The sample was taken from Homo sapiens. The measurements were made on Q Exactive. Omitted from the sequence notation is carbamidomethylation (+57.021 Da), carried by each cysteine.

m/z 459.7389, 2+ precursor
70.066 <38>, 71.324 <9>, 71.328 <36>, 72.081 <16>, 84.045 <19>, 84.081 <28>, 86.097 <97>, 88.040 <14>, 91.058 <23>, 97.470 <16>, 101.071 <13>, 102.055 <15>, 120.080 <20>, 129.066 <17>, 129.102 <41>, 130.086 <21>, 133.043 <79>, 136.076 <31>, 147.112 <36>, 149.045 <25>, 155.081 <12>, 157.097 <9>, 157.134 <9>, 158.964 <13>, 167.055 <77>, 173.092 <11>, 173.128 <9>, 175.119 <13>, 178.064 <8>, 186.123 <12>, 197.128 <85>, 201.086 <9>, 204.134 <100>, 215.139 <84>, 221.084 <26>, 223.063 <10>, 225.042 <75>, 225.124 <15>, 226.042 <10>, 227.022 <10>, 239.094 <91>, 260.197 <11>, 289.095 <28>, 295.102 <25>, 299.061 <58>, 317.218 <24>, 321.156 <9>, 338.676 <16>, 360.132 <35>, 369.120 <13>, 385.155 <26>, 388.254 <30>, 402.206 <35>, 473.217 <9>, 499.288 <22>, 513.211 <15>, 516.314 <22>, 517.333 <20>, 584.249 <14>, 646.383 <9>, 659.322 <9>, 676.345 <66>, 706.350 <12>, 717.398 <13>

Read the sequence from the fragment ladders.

The neutral mass calculated from the precursor m/z 459.7389 and charge 2+ is 917.463 Da.

Here is the y series, read from the C-terminus and starting from water plus a proton (19.018):
y1 147.112: +128.094 = K
y2 204.134: +57.022 = G
y3 317.218: +113.084 = L/I
y4 388.254: +71.036 = A
y5 516.314: +128.060 = Q
y6 676.345: +160.031 = C(+57.02)
End of the y ladder to MH+: 242.13 = a gap that fits E + L/I, or K + N (order open)

Partial sequence: <gap 242.13>CQALGK. Mass does not tell L from I, so L stands for either.

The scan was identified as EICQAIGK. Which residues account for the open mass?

- EI: calculated 242.127, observed 242.13
Total: 917.464 Da calculated, 917.463 Da from the precursor.

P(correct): 99%
Peak labels:
m/z 204.134: y2
m/z 86.097: immonium L/I
m/z 215.139: a2
m/z 133.043: immonium C(cam)
m/z 676.345: y6
m/z 129.102: y1-H2O
m/z 147.112: y1
m/z 360.132: int CQA
m/z 388.254: y4
m/z 84.081: immonium K-NH3
m/z 385.155: b3-H2O
m/z 317.218: y3
m/z 499.288: y5-NH3
m/z 516.314: y5
m/z 130.086: y1-NH3
m/z 84.045: immonium E-H2O
m/z 338.676: y6++
m/z 225.124: b2-H2O
m/z 102.055: a1
m/z 513.211: b4-H2O
m/z 584.249: b5-H2O
m/z 101.071: immonium Q
m/z 186.123: y2-H2O
m/z 659.322: y6-NH3
m/z 473.217: int ICQA